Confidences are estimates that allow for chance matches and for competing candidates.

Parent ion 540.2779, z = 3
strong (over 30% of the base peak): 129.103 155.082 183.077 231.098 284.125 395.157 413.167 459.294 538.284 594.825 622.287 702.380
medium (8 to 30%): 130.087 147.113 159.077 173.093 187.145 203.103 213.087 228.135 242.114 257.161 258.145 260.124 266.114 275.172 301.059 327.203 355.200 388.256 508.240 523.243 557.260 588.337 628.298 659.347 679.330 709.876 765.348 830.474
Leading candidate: EATEINMKNEALQK (confident)
Precursor mass error: +5.3 ppm
Backbone bonds with an ion: 11 of 13
From protein: Leucine-rich repeat-containing protein 49 (LRRC49, Q8IUZ0)
Residues: 638-651
Protein's organism: Homo sapiens
Neutral mass: 1617.812 Da
Order taken from the database: E1-A2, N6-M7
Annotation: 594.83 y(10)^2, 231.10 internal TE, 702.38 y(6), 183.08 b(2)-H2O, 284.13 b(3)-H2O, 129.10 y(1)-H2O, 459.29 y(4), 538.28 y(9)^2, 413.17 b(4)-H2O, 203.10 internal TE-CO, 213.09 internal TE-H2O, 147.11 y(1), 659.35 y(11)^2, 709.88 y(12)^2, 173.09 a(2), 388.26 y(3), 588.34 y(5), 830.47 y(7), 275.17 y(2), 258.15 y(2)-NH3, 130.09 y(1)-NH3, 228.14 internal IN, 257.16 y(2)-H2O

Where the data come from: organism=Homo sapiens. Protease used: trypsin. Fragmentation by HCD.